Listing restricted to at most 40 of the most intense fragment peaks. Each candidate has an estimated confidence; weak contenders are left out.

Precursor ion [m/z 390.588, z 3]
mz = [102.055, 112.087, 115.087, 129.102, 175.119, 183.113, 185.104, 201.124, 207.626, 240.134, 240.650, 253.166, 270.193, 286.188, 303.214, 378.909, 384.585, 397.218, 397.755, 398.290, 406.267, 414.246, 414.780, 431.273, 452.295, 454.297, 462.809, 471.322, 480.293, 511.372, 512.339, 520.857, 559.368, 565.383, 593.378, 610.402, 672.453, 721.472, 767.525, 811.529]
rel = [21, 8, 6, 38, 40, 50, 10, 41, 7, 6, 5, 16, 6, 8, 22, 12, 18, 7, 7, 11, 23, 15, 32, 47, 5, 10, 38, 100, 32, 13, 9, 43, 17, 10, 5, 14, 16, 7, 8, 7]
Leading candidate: EVIRLKQKR - 0.99
Modifications: none
Formula: C51H96N18O13
Monoisotopic mass: 1168.7404 Da
Share of listed intensity explained: 75%
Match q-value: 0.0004
What each peak is: a1 at 102.06 | imm. R-NH3 at 112.09 | y1 at 175.12 | a2 at 201.12 | y3-NH3²⁺ at 207.63 | b4-H2O²⁺ at 240.65 | internal IR at 270.19 | y2-NH3 at 286.19 | y2 at 303.21 | prec-H2O³⁺ at 384.59 | internal RLK at 398.29 | y6-NH3²⁺ at 406.27 | y3-NH3 at 414.25 | y6²⁺ at 414.78 | y3 at 431.27 | y7-NH3²⁺ at 462.81 | y7²⁺ at 471.32 | b4-H2O at 480.29 | internal IRLK at 511.37 | y8-NH3²⁺ at 512.34 | y8²⁺ at 520.86 | y4 at 559.37 | b5-H2O at 593.38 | y5 at 672.45 | b6-H2O at 721.47 | y6-NH3 at 811.53

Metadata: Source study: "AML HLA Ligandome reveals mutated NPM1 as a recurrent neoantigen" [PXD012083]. The sample comes from Homo sapiens. Experimental condition: material: peripheral blood mononuclear cells; clinical group: acute myeloid leukemia; extract: HLA-bound peptides (immunoprecipitation). Proteolytic digestion was not part of the sample preparation. For these spectra the fragmentation method was HCD.